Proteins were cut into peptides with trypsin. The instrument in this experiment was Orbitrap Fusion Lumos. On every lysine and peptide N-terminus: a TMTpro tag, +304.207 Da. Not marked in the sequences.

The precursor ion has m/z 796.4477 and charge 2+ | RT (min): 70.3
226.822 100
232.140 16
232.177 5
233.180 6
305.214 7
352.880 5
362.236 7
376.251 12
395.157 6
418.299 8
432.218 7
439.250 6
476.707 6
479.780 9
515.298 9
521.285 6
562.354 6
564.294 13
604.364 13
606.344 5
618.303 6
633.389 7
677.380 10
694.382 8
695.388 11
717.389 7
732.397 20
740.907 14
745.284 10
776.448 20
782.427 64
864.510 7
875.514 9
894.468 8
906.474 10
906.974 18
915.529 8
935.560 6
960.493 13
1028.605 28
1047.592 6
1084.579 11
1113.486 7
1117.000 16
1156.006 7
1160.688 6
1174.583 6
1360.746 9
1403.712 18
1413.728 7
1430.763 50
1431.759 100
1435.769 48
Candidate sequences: {"GSDLVVTAIAEGR": "90%"}
Mods: only the fixed ones
Chemical formula: C62[13C]7H119N17[15N]2O23
Theoretical neutral mass: 1590.8902 Da
Mass error: -5.9 ppm
Matched intensity: 17%
Cleavages seen: 8 of 12
Measured neutral mass: 1590.881 Da
Assigned peaks:
- y2, 232.14
- tag ion, 305.21
- b1, 362.24
- y4, 432.22
- b3, 564.29
- b4, 677.38
- y7, 717.39
- b5, 776.45
- b6, 875.51
- y9, 915.53
- y10, 1028.61
- b8, 1047.59
- b9, 1160.69